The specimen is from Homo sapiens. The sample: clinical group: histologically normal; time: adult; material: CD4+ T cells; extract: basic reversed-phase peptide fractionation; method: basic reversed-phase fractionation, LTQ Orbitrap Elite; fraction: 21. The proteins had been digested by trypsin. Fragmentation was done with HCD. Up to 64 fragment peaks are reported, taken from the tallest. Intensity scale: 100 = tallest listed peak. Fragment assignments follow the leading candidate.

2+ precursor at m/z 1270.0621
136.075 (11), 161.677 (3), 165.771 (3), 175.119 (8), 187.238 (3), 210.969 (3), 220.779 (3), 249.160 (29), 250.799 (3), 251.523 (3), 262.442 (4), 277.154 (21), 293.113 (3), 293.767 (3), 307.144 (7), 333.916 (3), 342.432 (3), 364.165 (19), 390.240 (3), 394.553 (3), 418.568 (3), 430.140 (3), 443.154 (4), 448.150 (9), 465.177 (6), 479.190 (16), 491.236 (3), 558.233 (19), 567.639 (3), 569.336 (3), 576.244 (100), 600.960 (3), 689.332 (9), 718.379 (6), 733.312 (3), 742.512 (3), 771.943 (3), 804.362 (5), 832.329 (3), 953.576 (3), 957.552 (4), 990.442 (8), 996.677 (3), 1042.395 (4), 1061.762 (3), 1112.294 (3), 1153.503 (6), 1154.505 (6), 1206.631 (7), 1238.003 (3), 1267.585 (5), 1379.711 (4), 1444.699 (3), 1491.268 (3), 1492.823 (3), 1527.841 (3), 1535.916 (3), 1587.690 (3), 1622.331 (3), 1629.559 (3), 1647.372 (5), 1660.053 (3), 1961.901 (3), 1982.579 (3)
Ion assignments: {"307.144": "y2", "364.165": "y3", "479.190": "y4", "576.244": "y5", "689.332": "y6", "804.362": "y7", "990.442": "y8", "1153.503": "y9", "277.154": "b2", "249.160": "a2", "293.113": "int. YE", "390.240": "int. ILY", "430.140": "int. PN[Deamidated]GC[Carbamidomethyl]", "465.177": "int. YWD", "136.075": "imm Y", "1154.505": "y9+i"}
Possible peptides: {"YIMSNSGDYEILYWDIPN[Deamidated]GC[Carbamidomethyl]K": "90%"}
Calculated monoisotopic mass: 2538.1083 Da
Precursor error: +0.5 ppm
Matched intensity: 57%
Bonds covered: 9 of 20
Source protein: Echinoderm microtubule-associated protein-like 4 (EML4, Q9HC35)
Position in protein: 735-755
Precursor neutral mass: 2538.110 Da
Order not shown by the fragments: Y1-I2, M3-L12, C20-K21